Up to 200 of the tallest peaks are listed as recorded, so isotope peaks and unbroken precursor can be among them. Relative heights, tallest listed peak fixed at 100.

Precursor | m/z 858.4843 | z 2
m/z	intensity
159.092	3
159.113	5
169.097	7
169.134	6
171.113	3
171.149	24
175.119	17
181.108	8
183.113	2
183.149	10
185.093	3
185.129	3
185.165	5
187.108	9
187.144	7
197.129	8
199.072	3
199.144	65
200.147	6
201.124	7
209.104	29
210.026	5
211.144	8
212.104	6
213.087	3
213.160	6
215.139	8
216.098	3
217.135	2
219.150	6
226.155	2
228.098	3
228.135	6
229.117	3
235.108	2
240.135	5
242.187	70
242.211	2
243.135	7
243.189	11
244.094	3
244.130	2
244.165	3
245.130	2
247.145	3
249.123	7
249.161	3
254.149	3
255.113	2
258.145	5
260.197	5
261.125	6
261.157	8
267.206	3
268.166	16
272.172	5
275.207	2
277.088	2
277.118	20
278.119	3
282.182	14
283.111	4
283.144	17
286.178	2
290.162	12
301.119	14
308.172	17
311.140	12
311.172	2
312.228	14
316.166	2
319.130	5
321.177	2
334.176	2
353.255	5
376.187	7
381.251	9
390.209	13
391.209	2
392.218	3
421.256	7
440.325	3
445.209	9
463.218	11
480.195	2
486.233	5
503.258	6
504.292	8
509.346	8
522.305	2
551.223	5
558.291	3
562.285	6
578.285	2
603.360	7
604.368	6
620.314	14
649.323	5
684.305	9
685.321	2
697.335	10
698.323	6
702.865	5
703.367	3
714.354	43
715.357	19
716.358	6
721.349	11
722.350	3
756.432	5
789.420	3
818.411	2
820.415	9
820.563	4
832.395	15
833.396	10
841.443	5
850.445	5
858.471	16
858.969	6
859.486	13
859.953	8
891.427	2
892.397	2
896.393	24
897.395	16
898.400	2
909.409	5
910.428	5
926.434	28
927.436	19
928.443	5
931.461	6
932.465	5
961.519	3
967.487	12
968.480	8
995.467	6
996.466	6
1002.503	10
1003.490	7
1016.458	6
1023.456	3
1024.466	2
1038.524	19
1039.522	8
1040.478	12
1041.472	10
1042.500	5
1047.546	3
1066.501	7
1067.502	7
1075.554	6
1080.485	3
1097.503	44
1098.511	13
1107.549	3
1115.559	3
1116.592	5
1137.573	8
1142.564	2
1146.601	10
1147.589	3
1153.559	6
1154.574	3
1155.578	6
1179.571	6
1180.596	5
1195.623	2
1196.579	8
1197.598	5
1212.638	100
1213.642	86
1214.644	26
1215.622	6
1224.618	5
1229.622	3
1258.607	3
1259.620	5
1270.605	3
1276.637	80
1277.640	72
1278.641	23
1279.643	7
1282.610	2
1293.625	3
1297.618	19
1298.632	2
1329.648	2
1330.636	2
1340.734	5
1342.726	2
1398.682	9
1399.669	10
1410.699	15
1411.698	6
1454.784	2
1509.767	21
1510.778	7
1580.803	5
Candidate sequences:
  VVLKPLAVPDM[+15.9949]QFSR (near certain)
PTMs: oxidation on M11
Formula: C78H130N20O21S
Precursor error: +5.8 ppm
Bonds covered: 7 of 14
Observed mass: 1714.954 Da
Peak annotations: 171.149 (a2) | 175.119 (y1) | 199.144 (b2) | 200.147 (b2+i) | 268.166 (internal AVP) | 282.182 (internal PLA) | 312.228 (b3) | 381.251 (internal PLAV) | 391.209 (y3-18) | 440.325 (b4) | 620.314 (y5-64) | 702.865 (y12^2) | 703.367 (y12^2+i) | 820.563 (b8) | 832.395 (y7-64) | 833.396 (y7-64+i) | 896.393 (y7) | 897.395 (y7+i) | 898.400 (y7+2i) | 931.461 (y8-64) | 932.465 (y8-64+i) | 995.467 (y8) | 996.466 (y8+i) | 1002.503 (y9-64) | 1066.501 (y9) | 1067.502 (y9+i) | 1212.638 (y11-64) | 1213.642 (y11-64+i) | 1214.644 (y11-64+2i) | 1259.620 (y11-17) | 1276.637 (y11) | 1277.640 (y11+i) | 1278.641 (y11+2i) | 1279.643 (y11+3i) | 1340.734 (y12-64)

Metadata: Proteins were digested with trypsin. Run on Q Exactive.